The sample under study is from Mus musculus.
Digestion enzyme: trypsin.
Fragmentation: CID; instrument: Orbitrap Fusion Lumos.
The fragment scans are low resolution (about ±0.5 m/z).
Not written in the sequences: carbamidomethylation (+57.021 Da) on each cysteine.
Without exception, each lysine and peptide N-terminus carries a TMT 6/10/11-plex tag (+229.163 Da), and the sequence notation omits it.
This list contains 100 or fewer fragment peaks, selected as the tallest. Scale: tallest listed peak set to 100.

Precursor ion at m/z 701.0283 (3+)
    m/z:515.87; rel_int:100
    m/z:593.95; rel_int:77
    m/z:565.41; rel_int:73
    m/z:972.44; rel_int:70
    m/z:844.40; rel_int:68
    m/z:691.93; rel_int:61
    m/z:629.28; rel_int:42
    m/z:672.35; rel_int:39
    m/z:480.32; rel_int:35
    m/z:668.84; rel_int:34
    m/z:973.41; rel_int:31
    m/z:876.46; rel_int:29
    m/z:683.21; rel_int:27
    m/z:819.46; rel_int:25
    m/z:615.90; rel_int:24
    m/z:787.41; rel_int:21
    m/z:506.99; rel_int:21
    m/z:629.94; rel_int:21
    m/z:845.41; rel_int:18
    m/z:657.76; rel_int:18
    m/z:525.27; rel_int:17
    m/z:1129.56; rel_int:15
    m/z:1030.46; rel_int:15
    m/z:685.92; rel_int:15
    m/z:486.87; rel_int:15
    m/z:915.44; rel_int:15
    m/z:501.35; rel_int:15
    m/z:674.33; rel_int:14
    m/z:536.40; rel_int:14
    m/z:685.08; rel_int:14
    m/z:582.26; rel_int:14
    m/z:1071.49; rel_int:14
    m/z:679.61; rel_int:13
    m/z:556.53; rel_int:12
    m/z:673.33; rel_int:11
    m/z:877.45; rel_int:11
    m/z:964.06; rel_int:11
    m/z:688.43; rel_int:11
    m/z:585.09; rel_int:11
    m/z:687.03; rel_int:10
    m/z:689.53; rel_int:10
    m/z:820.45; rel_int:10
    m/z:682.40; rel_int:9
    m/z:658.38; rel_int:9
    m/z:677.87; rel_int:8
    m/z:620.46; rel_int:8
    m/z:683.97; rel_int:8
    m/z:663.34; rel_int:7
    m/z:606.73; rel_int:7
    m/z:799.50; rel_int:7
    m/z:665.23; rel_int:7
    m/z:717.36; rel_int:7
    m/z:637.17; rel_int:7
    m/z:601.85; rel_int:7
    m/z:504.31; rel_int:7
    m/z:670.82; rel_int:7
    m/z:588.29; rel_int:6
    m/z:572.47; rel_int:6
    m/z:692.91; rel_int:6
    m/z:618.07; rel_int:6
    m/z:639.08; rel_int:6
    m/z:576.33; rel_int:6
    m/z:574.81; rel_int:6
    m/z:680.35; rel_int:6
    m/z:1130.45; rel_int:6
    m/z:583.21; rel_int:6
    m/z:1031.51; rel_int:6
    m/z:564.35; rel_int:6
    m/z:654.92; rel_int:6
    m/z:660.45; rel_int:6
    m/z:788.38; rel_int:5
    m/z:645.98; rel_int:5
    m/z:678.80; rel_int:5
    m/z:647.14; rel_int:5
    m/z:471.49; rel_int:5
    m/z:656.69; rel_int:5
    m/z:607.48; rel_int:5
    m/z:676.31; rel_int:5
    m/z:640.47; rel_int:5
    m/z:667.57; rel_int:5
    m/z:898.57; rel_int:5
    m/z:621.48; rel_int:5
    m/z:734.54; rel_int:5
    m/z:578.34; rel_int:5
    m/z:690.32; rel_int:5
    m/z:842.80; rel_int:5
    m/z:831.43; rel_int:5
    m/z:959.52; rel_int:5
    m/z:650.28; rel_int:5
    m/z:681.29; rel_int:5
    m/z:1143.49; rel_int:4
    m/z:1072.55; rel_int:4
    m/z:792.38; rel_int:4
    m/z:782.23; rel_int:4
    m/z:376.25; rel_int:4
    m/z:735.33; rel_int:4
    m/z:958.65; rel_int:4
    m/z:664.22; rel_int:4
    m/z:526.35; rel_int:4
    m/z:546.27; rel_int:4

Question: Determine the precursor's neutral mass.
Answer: 2100.063 Da, i.e. (m/z − 1.00728) × 3.

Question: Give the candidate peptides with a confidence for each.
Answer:
#1 GTISENQAVGAGDPASELR - secure, 99%

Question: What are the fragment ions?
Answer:
ion	m/z
b8 2+	515.87
b10 2+	593.95
b9 2+	565.41
y10	972.44
y8	844.40
b11 2+	629.28
y6	672.35
b7 2+	480.32
y10 M+1	973.41
y7	787.41
y8 M+1	845.41
b12 2+	657.76
b9	1129.56
b8	1030.46
y10 2+	486.87
y9	915.44
b3	501.35
y11 2+	536.40
y11	1071.49
y6 M+1	673.33
b18 2+	964.06
b11-H2O 2+	620.46
b5	717.36
y4	504.31
b4	588.29
b9 M+1	1130.45
b8 M+1	1031.51
y7 M+1	788.38
b6	831.43
b7	959.52
y11 M+1	1072.55

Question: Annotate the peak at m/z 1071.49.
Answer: The ion y11 accounts for m/z 1071.49: the last 11 residues (VGAGDPASELR), charge 1+.

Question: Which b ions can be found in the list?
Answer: b3, b4, b5, b6, b7, b8, b9, b10, b11, b12 and b18.